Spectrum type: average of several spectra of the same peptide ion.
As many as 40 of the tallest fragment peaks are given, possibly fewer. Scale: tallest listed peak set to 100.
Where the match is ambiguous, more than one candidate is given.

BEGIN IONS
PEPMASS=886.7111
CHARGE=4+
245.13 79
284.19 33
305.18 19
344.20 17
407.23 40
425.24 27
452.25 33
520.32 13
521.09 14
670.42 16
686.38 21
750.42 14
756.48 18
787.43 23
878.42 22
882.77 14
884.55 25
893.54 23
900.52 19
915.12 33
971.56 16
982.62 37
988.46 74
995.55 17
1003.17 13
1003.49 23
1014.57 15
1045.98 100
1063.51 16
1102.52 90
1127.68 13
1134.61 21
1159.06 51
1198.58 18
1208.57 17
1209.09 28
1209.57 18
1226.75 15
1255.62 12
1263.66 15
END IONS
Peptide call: MLVSKKPMVLVILDGYGYREEQQDN(+0.98)AIFSAK
Confidence: probable
Modifications: deamidation on N25
Chemical formula: C159H255N39O48S2
Calculated mass: 3542.8153 Da
Share of listed intensity explained: 21%
Order taken from the database: M1-L2, S4-L10, L13-I27, S29-K31
Peak identities: b2 (245.13), y4 (452.25), y21^2 (1209.09), y3 (305.18), b18-H2O^2 (995.55), b3 (344.20), b12^2 (670.42), b11 (1226.75), b10 (1127.68)

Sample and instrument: Species sampled: Escherichia coli. Ion dissociation was performed by HCD.